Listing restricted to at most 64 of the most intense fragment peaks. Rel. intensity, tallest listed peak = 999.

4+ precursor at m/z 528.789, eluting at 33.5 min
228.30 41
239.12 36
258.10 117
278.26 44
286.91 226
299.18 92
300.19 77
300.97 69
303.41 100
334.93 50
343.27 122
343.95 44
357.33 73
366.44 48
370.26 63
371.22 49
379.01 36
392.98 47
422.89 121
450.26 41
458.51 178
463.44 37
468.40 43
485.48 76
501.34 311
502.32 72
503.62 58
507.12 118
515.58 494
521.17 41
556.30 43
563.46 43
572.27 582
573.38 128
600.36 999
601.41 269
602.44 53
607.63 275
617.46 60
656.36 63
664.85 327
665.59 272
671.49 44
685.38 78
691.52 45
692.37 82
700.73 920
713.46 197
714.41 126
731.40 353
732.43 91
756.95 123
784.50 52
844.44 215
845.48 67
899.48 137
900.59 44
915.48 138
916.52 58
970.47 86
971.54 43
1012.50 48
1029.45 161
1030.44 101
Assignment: VRMNVLADALNAINNAEKR (firm)
Formula: C88H154N30O28S; Share of listed intensity explained: 73%; Backbone bonds with an ion: 11 of 18; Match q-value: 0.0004
Peak labels: 239.12 b2-NH3 | 370.26 b3-NH3 | 422.89 y7^2 | 450.26 b8^2 | 458.51 y8^2 | 501.34 b4 | 502.32 b4 iso1 | 515.58 y9^2 | 572.27 y10^2 | 600.36 b5 | 601.41 b5 iso1 | 607.63 y11^2 | 617.46 y5 | 664.85 y12^2 | 685.38 a6 | 700.73 y13^2 | 713.46 b6 | 731.40 y6 | 732.43 y6 iso1 | 756.95 y14^2 | 784.50 b7 | 844.44 y7 | 845.48 y7 iso1 | 899.48 b8 | 900.59 b8 iso1 | 915.48 y8 | 916.52 y8 iso1 | 970.47 b9 | 971.54 b9 iso1 | 1012.50 y9-NH3 | 1029.45 y9 | 1030.44 y9 iso1

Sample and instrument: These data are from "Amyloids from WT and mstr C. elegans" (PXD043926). This sample is of Caenorhabditis elegans origin. Proteins were subjected to digestion with trypsin. Fragment spectra were generated by HCD and measured on Orbitrap Fusion Lumos. MS2 resolution: low (0.5 m/z tolerance).